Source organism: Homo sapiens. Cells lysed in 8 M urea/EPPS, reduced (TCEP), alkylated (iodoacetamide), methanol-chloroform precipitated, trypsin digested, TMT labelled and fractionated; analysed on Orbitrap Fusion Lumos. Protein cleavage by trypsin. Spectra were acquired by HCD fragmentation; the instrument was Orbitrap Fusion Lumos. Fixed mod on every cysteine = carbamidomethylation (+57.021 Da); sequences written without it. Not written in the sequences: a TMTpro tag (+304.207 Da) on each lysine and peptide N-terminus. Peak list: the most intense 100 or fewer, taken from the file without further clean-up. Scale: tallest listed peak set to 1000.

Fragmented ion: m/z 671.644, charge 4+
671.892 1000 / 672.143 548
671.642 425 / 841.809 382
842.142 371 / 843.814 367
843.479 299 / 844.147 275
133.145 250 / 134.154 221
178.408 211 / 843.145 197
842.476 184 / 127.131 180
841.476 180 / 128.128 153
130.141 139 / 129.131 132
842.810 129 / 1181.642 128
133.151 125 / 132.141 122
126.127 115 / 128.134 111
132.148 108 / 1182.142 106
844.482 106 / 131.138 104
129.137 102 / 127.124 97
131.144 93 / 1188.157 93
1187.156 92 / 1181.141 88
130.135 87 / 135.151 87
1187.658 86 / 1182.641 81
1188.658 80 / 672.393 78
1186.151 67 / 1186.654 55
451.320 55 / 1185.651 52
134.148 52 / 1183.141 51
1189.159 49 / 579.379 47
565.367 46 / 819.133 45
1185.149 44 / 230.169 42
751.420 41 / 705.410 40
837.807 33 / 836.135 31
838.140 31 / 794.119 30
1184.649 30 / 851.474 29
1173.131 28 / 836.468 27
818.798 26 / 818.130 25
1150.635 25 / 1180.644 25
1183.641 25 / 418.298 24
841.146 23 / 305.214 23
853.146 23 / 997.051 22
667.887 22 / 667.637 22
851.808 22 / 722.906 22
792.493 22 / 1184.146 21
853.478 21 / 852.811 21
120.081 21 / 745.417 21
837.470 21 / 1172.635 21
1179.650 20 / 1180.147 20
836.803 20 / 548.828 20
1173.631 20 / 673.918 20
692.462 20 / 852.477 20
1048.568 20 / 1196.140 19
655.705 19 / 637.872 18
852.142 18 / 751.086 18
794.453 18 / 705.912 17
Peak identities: no assignments
Best match: unknown
Neutral mass: 2682.547 Da